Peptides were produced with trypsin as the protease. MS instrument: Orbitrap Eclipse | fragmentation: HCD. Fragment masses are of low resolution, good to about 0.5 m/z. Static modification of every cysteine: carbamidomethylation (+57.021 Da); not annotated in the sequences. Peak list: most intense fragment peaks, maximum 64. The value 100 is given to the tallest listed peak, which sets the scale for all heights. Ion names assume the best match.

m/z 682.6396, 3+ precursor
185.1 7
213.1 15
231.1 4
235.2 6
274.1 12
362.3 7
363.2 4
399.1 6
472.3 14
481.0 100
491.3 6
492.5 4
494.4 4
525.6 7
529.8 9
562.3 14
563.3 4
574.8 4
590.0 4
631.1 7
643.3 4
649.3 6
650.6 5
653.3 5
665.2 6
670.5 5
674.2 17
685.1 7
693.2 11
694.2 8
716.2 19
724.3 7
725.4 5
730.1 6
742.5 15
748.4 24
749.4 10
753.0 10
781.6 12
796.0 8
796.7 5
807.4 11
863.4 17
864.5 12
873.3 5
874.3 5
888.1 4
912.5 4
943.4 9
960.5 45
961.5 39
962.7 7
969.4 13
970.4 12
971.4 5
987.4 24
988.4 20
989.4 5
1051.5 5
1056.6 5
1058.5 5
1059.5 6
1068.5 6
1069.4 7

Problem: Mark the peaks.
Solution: 362.3: y4+ | 491.3: y5+ | 562.3: y6+ | 748.4: y7+ | 863.4: y8+ | 960.5: y9+ | 481.0: y9++ | 1059.5: y10+ | 873.3: b7+ | 987.4: b9+ | 494.4: b9++ | 274.1: y3-NH3+ | 943.4: y9-NH3+ | 724.3: b6-H2O+ | 912.5: b8-H2O+ | 969.4: b9-H2O+ | 1068.5: b10-H2O+ | 1069.4: b10-NH3+ | 231.1: a2+ | 563.3: y6+ M+1 | 749.4: y7+ M+1 | 864.5: y8+ M+1

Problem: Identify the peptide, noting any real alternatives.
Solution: EEFQHAMGGVPDWAEAGSK
How sure: confident
Next best: n/a

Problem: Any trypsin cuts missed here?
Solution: No.

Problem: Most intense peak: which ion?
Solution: Ion: y9++. m/z: 481.0. Corresponds to the last 9 residues (PDWAEAGSK), charge 2+.